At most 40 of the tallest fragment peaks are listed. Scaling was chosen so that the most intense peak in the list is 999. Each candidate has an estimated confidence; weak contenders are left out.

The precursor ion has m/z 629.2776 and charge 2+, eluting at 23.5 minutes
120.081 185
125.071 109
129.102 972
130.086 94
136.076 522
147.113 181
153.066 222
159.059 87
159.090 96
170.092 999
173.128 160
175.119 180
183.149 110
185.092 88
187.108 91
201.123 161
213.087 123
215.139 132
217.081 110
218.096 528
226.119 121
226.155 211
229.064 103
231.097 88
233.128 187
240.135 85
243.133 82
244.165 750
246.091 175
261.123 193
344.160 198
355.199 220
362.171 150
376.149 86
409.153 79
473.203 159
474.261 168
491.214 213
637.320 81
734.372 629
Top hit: NMYDPYTEPK
Certainty: 0.99
Next best: none
PTMs: none
Formula: C56H80N12O19S
Calculated mass: 1256.5383 Da
Share of listed intensity explained: 59%
Bond coverage: 7 of 9
Protein: Malic enzyme (AA0117_g6296, A0A177DBV6)
Stretches of unproven order: N1-M2, T7-E8
Fragment assignments:
y1: 147.113
y2: 244.165
y4: 474.261
y5: 637.320
y6: 734.372
b2: 246.091
b3: 409.153
y1-H2O: 129.102
y1-NH3: 130.086
y2-H2O: 226.155
y3-H2O: 355.199
b2-NH3: 229.064
a2: 218.096
int. PYT-H2O: 344.160
int. PYT: 362.171
int. YDP: 376.149
int. PYTE: 491.214
Imm-Y: 136.076

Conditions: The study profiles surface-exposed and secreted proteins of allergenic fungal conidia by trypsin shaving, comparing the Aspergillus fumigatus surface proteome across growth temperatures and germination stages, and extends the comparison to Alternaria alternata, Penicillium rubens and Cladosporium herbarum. Experimental condition: organism: Alternaria alternata; material: resting conidia. The sample was digested using trypsin. The instrument in this experiment was Q Exactive.